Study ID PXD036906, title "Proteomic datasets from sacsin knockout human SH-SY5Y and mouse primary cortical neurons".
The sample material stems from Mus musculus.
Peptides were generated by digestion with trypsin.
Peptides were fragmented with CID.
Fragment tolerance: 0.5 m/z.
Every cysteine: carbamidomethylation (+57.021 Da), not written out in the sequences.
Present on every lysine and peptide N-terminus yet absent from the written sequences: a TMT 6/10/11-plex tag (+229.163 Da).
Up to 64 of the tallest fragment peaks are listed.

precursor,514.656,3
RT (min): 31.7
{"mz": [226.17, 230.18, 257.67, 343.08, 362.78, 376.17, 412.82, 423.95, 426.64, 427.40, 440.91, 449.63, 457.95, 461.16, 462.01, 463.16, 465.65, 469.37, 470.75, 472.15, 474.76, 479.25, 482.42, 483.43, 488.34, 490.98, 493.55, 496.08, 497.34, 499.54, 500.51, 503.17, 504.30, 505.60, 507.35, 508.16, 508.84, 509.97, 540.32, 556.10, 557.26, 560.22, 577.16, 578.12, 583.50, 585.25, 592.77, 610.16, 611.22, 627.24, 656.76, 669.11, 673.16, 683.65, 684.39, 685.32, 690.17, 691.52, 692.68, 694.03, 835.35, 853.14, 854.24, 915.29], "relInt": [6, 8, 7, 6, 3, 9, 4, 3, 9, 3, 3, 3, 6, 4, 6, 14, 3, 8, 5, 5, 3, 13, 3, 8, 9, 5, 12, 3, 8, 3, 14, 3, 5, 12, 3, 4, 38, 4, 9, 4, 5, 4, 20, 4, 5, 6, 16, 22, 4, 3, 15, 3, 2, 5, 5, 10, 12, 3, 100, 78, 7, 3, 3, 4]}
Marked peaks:
  362.78 b4++
  376.17 y1+
  426.64 b5++
  463.16 y2+
  483.43 b6++
  508.84 prec-H2O+++
  540.32 b7++
  577.16 y3+
  578.12 y3+ isotope
  592.77 y8++
  610.16 b3-NH3+
  611.22 b3-NH3+ isotope
  627.24 b3+
  690.17 y4+
  915.29 y6+
Best candidate: QRLPQLNSK
Assignment confidence: high
Monoisotopic mass: 1540.9455 Da; Bonds covered: 7 of 8; Source protein: Phytanoyl-CoA hydroxylase-interacting protein-like (Phyhipl, Q8BGT8); Position in protein: 297-305; Organism: Mus musculus; Precursor neutral mass: 1540.946 Da